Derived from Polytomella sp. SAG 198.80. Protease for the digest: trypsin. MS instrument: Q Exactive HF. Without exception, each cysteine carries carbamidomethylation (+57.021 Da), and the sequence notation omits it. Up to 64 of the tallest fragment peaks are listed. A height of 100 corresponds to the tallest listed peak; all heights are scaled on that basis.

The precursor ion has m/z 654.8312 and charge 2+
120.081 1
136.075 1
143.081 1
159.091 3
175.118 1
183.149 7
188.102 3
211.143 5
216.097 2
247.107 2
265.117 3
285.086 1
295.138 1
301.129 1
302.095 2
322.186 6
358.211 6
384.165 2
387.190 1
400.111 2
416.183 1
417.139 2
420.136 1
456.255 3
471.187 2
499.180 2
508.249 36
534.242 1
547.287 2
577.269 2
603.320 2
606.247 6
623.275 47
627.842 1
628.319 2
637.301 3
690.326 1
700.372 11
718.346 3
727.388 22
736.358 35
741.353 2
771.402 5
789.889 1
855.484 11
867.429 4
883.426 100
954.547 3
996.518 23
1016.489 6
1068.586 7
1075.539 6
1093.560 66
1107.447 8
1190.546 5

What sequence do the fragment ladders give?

Taking the precursor at m/z 654.8312 with its charge of 2+, we get a neutral mass of 1307.648 Da.

y series from the C-terminal end, starting value H2O + H+ (19.018):
y1 175.118: +156.100 = R
y2 322.186: +147.068 = F
y 508.249: +186.063 = maybe W, or A + D, or E + G; order not shown
y 623.275: +115.026 = D
y 736.358: +113.083 = L/I
y 883.426: +147.068 = F
y 996.518: +113.092 = L/I
y 1093.560: +97.042 = P
Beyond the last y ion, up to the whole peptide (MH+): 215.10 = maybe N + T, or Q + S; order not shown

Reading, N- to C-terminus: (215.10 Da)PLFLD(186.063 Da)FR (unresolved stretches are given as masses). Mass does not tell L from I, so L stands for either.

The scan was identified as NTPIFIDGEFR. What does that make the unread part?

215.10: NT, 215.091 by calculation
186.063: GE, 186.064 by calculation
Whole peptide: calculated 1307.651 Da, measured 1307.648.

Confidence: 0.99
Annotated peaks: 175.12 is y1; 322.19 is y2; 508.25 is y4; 623.28 is y5; 736.36 is y6; 883.43 is y7; 996.52 is y8; 1093.56 is y9; 547.29 is y9++; 216.10 is b2; 606.25 is y5-NH3; 718.35 is y6-H2O; 295.14 is b3-H2O; 188.10 is a2; 183.15 is int(PI-CO); 211.14 is int(PI); 302.10 is int(DGE); 358.21 is int(PIF); 120.08 is immonium F